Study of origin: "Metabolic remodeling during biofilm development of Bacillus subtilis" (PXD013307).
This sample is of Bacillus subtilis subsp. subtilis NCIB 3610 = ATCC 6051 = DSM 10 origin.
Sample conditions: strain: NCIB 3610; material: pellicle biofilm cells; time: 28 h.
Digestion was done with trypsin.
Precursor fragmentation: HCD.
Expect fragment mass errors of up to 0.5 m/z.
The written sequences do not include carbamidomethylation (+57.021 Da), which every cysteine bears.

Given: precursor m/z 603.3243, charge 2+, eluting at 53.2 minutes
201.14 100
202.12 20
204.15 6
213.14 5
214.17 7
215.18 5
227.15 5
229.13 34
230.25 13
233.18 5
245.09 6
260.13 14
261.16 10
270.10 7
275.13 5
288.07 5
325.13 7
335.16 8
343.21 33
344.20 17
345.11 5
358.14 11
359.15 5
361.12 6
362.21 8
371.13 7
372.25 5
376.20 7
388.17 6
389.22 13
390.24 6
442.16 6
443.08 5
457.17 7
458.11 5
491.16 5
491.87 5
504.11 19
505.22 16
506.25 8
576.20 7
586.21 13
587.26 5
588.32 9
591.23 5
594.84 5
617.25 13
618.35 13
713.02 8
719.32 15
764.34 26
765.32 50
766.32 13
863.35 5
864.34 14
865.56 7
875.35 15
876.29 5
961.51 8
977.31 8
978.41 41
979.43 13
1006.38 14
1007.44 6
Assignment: DINVFIDELK
Posterior probability: 99%
Other candidates: none
Precursor mass error: +0.1 ppm | Intensity explained: 35% | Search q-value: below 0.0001 | Protein's organism: Bacillus subtilis | Measured neutral mass: 1204.634 Da | Order not fixed by the main ion series: D1-I2, L9-K10
Assigned peaks:
a2	201.14
b2	229.13
y2	260.13
b3-H2O	325.13
b3	343.21
y3-H2O	371.13
y3	389.22
b4	442.16
y4	504.11
y5	617.25
y6	764.34
y7	863.35